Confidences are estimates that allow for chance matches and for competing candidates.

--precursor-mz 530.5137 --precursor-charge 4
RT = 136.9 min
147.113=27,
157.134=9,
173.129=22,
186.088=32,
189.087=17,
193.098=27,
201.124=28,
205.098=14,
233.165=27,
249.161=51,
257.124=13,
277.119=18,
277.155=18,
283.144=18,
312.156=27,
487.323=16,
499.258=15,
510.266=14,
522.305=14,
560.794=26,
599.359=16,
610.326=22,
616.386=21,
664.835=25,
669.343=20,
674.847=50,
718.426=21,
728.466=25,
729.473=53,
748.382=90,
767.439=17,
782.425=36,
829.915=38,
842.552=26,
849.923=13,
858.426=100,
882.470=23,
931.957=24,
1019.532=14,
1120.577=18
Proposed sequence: GAGAFGYFEVTHDITRYSK [0.99]
Mass error: +4.1 ppm
Explained intensity: 59%
Cleavages seen: 13 of 18
Measured neutral mass: 2118.026 Da
Residues whose order the peaks leave open: G1-G3, I14-T15, R16-S18
Fragment ions:
  147.113 y1
  277.155 y4++
  767.439 y6
  882.470 y7
  1019.532 y8
  510.266 y8++
  1120.577 y9
  560.794 y9++
  610.326 y10++
  674.847 y11++
  748.382 y12++
  499.258 y12+++
  829.915 y13++
  858.426 y14++
  931.957 y15++
  186.088 b3
  257.124 b4
  849.923 y14-NH3++
  173.129 VT-CO internal
  201.124 VT internal
  205.098 FG internal
  277.119 FE internal

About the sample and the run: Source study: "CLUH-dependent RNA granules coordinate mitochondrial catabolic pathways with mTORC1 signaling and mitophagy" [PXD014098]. The specimen is from Mus musculus. Sample details: material: primary hepatocytes; genotype: liver-specific Cluh knockout. The protein sample was treated with trypsin for digestion. Data were collected with HCD fragmentation on Q Exactive.